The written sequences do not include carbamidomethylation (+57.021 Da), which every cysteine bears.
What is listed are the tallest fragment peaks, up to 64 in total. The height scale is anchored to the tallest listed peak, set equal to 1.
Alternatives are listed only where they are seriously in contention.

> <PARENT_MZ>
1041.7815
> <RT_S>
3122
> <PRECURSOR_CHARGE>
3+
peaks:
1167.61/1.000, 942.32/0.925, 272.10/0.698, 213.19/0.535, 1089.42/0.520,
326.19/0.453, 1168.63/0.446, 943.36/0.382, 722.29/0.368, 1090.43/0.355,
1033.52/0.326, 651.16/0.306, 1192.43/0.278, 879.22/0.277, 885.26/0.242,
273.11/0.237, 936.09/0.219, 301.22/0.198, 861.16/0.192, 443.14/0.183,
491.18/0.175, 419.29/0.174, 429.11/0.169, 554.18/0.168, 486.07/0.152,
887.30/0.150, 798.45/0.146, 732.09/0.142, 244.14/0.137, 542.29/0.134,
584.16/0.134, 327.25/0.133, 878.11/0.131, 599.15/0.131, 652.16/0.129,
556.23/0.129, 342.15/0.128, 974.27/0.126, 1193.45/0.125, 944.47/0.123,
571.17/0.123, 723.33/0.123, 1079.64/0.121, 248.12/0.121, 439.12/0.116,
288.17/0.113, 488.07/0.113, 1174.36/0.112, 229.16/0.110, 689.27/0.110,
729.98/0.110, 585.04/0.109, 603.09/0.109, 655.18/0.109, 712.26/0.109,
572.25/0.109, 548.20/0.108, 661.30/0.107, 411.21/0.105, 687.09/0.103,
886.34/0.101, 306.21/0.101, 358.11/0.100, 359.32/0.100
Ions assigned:
y2 +TK	248.12
y4 +NE	491.18
y5 +C	651.16
y5++	326.19
y6 +A	722.29
y7 +Y	885.26
y7++	443.14
y8 +G	942.32
y9 +F	1089.42
b3 +EGT	288.17
b8	879.22
b11 +IEA	1192.43
b9-H2O	974.27
b11-H2O	1174.36
y5 isotope	652.16
y6 isotope	723.33
y7 isotope	886.34
y8 isotope	943.36
y9 isotope	1090.43
b11 isotope	1193.45
ID: EGTMSDEEIEAIGAGDQGLMFGYACNETK
Probability correct: 90%
Lower-ranked matches: none in contention
Modifications: only the fixed ones
Molecular formula: C129H199N33O51S3
Monoisotopic mass: 3122.3155 Da
Share of listed intensity explained: 40%
Bond coverage: 10 of 28
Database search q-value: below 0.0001
Protein's organism: Bacillus subtilis
Observed mass: 3122.323 Da

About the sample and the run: The origin of the sample is Bacillus subtilis subsp. subtilis NCIB 3610 = ATCC 6051 = DSM 10. Sample conditions: strain: NCIB 3610; material: pellicle biofilm cells; time: 28 h. The protein sample was treated with trypsin for digestion. Spectra were acquired by HCD fragmentation. Fragment masses are of low resolution, good to about 0.5 m/z.